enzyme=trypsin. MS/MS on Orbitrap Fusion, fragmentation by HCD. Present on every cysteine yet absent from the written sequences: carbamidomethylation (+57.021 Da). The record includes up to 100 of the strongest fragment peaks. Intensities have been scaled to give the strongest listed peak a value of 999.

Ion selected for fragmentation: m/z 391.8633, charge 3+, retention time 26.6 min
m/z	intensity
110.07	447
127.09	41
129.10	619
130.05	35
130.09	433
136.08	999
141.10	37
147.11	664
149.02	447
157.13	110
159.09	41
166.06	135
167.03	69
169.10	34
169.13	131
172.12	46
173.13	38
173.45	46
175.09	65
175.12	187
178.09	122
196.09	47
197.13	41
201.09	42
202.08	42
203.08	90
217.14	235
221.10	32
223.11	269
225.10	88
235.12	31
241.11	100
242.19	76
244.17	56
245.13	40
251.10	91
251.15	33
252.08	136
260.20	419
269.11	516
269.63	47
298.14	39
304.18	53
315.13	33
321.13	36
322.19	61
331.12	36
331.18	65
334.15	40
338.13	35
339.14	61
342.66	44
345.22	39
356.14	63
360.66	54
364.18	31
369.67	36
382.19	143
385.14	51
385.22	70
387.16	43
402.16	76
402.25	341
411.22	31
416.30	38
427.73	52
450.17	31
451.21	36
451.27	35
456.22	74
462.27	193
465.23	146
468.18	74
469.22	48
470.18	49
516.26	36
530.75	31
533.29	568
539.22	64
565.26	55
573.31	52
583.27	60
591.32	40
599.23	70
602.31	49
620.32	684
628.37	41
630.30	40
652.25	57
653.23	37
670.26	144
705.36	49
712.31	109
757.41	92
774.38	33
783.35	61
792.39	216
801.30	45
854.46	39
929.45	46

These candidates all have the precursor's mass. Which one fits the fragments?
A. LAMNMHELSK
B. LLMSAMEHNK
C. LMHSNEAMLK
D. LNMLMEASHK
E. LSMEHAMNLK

Option C. Matches (b and y ions) = 2 for A, 2 for B, 15 for C, 2 for D and 3 for E.

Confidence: almost certain, 99%
Explained peaks:
imm. H	110.07
y1-H2O	129.10
y1-NH3	130.09
y1	147.11
a2	217.14
y2-H2O	242.19
b2	245.13
y2	260.20
int(NEA)	315.13
int(HSN-H2O)	321.13
int(SNE)	331.12
int(MHS-H2O)	338.13
int(HSN)	339.14
int(MHS)	356.14
b3-H2O	364.18
b3	382.19
int(SNEA)	402.16
b4-H2O	451.21
y8-H2O²⁺	456.22
y4	462.27
y8²⁺	465.23
int(HSNE)	468.18
b4	469.22
int(MHSN)	470.18
y9²⁺	530.75
b5-H2O	565.26
y5-H2O	573.31
b5	583.27
y5	591.32
y6	705.36
b6	712.31
y7-H2O	774.38
b7	783.35
y7	792.39
y8	929.45